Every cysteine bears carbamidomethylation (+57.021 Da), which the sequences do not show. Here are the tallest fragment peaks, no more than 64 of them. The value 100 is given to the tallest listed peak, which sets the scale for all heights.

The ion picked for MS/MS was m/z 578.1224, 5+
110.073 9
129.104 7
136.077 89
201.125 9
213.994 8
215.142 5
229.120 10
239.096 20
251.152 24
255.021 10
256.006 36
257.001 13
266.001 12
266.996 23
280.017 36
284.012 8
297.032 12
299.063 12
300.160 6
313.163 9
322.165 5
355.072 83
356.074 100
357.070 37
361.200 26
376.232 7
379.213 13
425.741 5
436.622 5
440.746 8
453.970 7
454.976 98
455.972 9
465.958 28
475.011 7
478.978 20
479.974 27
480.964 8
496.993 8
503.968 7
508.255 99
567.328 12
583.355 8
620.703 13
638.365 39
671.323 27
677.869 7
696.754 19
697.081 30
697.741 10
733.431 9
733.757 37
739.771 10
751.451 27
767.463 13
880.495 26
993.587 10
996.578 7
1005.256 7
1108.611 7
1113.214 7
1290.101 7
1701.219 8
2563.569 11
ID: HLQEYQDLLNVKLALDIEIATYRK [confident]
Mods: none | Molecular formula: C131H212N34O39 | Calculated mass: 2885.5651 Da | Precursor error: +3.6 ppm | Matched intensity: 37% | Cleavages seen: 13 of 23 | Protein: Glial fibrillary acidic protein (GFAP, P14136) | Species: Homo sapiens | Stretches of unproven order: H1-L2, D7-L8, L9-V11, K12-L15, T21-K24
Interpreted peaks:
  508.255 b4
  136.077 immonium Y
  638.365 y5
  671.323 b5
  751.451 y6
  880.495 y7
  361.200 b3-18
  251.152 b2
  696.754 y18^3
  379.213 b3
  620.703 y16^3
  767.463 y13^2
  567.328 y4
  993.587 y8
  110.073 immonium H
  733.431 y6-18
  440.746 y7^2
  1108.611 y9
  129.104 y1-18
  376.232 y6^2
  300.160 internal ALD

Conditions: The sample analysed here came from Homo sapiens. Digested with trypsin. The experiment used HCD for fragmentation.